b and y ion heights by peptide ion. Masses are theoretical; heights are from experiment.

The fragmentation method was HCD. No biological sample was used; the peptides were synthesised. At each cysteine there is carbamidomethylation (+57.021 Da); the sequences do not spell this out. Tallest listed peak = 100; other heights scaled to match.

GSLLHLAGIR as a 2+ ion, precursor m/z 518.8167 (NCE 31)
145.061 5 b2
175.119 24 y1
258.145 28 b3
288.203 3 y2
333.706 74 y6^2
345.224 19 y3
371.229 5 b4
390.248 28 y7^2
416.262 38 y4
446.790 18 y8^2
508.288 25 b5
529.346 66 y5
621.372 10 b6
666.405 100 y6
749.430 8 b8
779.489 32 y7

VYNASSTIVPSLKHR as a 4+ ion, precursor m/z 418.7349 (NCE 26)
175.119 8 y1
246.485 1 y6^3
263.139 9 b2
312.178 6 y2
320.698 4 y5^2
350.885 2 y9^3
369.224 100 y6^2
377.182 14 b3
418.759 60 y7^2
440.273 6 y3
448.219 9 b4
475.301 12 y8^2
525.825 9 y9^2
535.251 2 b5
553.357 5 y4
569.341 9 y10^2
612.857 2 y11^2
640.389 13 y5
737.442 63 y6
836.510 7 y7
949.594 1 y8

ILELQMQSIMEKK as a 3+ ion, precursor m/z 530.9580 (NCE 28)
147.113 14 y1
227.175 25 b2
275.208 9 y2
356.218 7 b3
535.291 9 y4
561.786 10 y9^2
618.328 27 y10^2
648.375 4 y5
682.849 100 y11^2
735.407 14 y6
739.391 71 y12^2
863.466 11 y7
994.506 15 y8
1122.565 8 y9

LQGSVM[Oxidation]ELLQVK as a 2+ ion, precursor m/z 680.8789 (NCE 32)
147.113 23 y1
242.150 91 b2
246.181 26 y2
299.171 18 b3
374.240 30 y3
386.203 5 b4
438.747 3 y7^2
485.272 1 b5
487.324 38 y4
488.281 2 y8^2
600.408 22 y5
624.337 7 y11^2
632.307 1 b6
729.451 27 y6
761.350 4 b7
874.434 11 b8
876.486 38 y7
975.554 15 y8
987.518 2 b9
1062.586 13 y9
1119.608 100 y10
1247.666 2 y11

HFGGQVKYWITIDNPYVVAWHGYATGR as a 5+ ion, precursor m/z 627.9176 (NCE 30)
175.119 19 y1
232.140 3 y2
285.135 32 b2
333.188 4 y3
381.188 33 y7^2
404.225 13 y4
439.896 10 b11^3
474.228 22 y8^2
492.918 41 y13^3
509.746 37 y9^2
527.236 10 b5
552.275 26 b9^2
559.281 72 y10^2
567.289 17 y5
586.298 6 b15^3
608.815 100 y11^2
608.817 100 b10^2
624.310 98 y6
626.305 50 b6
659.341 29 b11^2
690.346 57 y12^2
715.883 5 b12^2
730.377 4 b19^3
738.873 57 y13^2
740.373 16 y19^3
754.399 18 b7
761.369 57 y7
773.396 34 b13^2
830.418 30 b14^2
837.425 5 y21^3
917.463 20 b8
947.448 26 y8
1018.485 35 y9
1117.554 15 y10
1216.622 12 y11
1216.626 12 b10

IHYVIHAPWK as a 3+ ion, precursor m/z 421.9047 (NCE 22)
147.113 9 y1
215.626 2 y3^2
251.150 45 b2
257.145 1 b4^2
319.674 16 y5^2
333.192 5 y2
376.216 10 y6^2
382.216 41 b6^2
414.214 7 b3
417.735 20 b7^2
425.750 7 y7^2
430.245 35 y3
466.261 4 b8^2
501.282 33 y4
507.282 100 y8^2
513.282 19 b4
559.301 6 b9^2
575.811 55 y9^2
626.366 14 b5
638.341 13 y5
751.425 12 y6
763.425 2 b6
834.462 4 b7
850.493 5 y7
1013.557 2 y8

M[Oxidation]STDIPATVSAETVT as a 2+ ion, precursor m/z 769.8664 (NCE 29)
120.066 7 y1
219.134 17 y2
235.075 41 b2
449.224 11 y4
451.149 87 b4
564.233 100 b5
661.286 14 b6
732.323 18 b7
833.371 13 b8
932.439 30 b9
975.499 27 y10